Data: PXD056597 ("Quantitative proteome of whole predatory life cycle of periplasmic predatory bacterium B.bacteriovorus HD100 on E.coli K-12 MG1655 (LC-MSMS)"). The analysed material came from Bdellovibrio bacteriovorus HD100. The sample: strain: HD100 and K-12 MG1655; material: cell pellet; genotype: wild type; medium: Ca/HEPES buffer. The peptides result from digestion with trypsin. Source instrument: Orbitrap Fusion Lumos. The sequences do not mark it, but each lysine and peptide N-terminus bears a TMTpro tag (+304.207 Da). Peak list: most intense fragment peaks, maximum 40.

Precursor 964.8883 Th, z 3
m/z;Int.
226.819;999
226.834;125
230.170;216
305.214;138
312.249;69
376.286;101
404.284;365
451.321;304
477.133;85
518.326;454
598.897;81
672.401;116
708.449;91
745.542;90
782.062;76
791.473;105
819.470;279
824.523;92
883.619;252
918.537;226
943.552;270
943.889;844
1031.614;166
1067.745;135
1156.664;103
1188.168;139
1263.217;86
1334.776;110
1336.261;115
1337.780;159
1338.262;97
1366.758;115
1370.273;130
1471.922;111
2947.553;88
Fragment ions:
943.889 → p-CH4SO^3 13C
518.326 → b2
404.284 → b1
451.321 → y1
819.470 → b5
943.552 → p-CH4SO^3
883.619 → y2
918.537 → b6
1031.614 → b7
1188.168 → y17^2
305.214 → cleaved tag
1067.745 → y4
672.401 → b4
1471.922 → y8
791.473 → a5
376.286 → a1
598.897 → y5^2
Best candidate: VNPGFVLGADM[Oxidation]GFAEAIKK
Confidence in the match: 99%
Modified residues: oxidation on M11 | Share of listed intensity explained: 59% | Cleavages seen: 11 of 18 | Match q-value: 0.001